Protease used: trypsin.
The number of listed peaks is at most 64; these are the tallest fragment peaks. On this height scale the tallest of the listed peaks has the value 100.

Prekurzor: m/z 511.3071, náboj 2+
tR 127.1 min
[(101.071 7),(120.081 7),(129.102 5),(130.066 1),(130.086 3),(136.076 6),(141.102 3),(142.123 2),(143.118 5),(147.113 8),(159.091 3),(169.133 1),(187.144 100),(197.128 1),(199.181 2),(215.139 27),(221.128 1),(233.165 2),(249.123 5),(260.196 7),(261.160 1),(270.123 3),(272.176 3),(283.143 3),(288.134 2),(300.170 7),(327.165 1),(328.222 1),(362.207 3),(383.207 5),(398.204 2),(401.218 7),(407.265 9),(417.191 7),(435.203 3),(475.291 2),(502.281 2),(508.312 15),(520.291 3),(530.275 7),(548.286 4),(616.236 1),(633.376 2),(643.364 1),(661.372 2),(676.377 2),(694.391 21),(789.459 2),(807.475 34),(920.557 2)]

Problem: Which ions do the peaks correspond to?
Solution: 147.113 y1 +K, 260.196 y2 +I, 407.265 y3 +F, 508.312 y4 +T, 694.391 y5 +W, 807.475 y6 +L, 920.557 y7 +L, 215.139 b2 +TL, 328.222 b3 +L, 129.102 y1-18, 130.086 y1-17, 676.377 y5-18, 789.459 y6-18, 197.128 b2-18, 187.144 a2, 221.128 internal TF-28, 233.165 internal FI-28, 249.123 internal TF, 261.160 internal FI, 270.123 internal WT-18, 272.176 internal LW-28, 288.134 internal WT, 300.170 internal LW, 362.207 internal TFI, 383.207 internal LWT-18, 401.218 internal LWT, 417.191 internal WTF-18, 435.203 internal WTF, 548.286 internal LWTF, 120.081 F immonium, 159.091 W immonium

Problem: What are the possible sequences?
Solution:
1. TLLWTFIK (0.99)